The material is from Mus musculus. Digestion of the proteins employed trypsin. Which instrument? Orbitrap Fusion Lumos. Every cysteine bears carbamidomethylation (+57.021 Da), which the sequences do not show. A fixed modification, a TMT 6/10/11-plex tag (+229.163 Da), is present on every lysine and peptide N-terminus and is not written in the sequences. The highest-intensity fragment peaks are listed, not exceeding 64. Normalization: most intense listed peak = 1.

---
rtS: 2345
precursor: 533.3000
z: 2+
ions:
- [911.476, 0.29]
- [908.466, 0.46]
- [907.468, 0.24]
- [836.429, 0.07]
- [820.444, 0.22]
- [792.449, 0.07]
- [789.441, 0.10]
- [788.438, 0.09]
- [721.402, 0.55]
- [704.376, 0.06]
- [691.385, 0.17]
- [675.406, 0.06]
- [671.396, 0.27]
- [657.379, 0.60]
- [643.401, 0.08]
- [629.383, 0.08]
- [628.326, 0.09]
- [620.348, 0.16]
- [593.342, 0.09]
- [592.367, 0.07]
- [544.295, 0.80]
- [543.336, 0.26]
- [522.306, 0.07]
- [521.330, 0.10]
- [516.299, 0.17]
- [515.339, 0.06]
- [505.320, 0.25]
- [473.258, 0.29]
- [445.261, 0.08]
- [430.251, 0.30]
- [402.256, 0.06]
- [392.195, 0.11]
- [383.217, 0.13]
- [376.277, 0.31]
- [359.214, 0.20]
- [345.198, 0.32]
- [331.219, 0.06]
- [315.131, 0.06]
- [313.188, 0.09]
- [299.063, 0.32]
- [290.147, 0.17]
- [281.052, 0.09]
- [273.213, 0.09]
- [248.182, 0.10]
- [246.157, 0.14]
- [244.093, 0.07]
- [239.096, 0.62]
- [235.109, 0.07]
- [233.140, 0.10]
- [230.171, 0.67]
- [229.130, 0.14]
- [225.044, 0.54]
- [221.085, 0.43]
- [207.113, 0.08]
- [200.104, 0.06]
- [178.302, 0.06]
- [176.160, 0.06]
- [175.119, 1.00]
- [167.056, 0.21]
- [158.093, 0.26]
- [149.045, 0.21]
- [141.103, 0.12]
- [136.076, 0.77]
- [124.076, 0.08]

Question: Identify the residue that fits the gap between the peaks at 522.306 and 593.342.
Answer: Observed difference: 71.036. Matching residue: alanine (A). Residue mass: 71.037.

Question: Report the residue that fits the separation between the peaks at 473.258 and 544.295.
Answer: The gap comes to 71.037. The residue that fits is alanine (A), residue mass 71.037.

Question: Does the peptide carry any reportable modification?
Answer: No, none to report.

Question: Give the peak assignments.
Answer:
175.12: y1 +R
246.16: y2 +A
522.31: y4 +LY
593.34: y5 +A
721.40: y6 +Q
345.20: b1 +D
473.26: b2 +Q
544.30: b3 +A
657.38: b4 +L
820.44: b5 +Y
158.09: y1-17
229.13: y2-17
392.20: y3-17
704.38: y6-17
445.26: a2
516.30: a3
629.38: a4
792.45: a5
200.10: internal QA
207.11: internal YA-28
235.11: internal YA
313.19: internal QAL
136.08: Imm-Y
230.17: intact tag

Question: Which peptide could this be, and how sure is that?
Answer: DQALYAR
Estimated probability: 99%
Probable second peptide in the scan: EAIQHPADEK (3+, m/z 532.63): y1 376.28, b2 430.25, y2 505.32, b3 543.34, y3 620.35, b4 671.40, y4 691.39, y5 788.44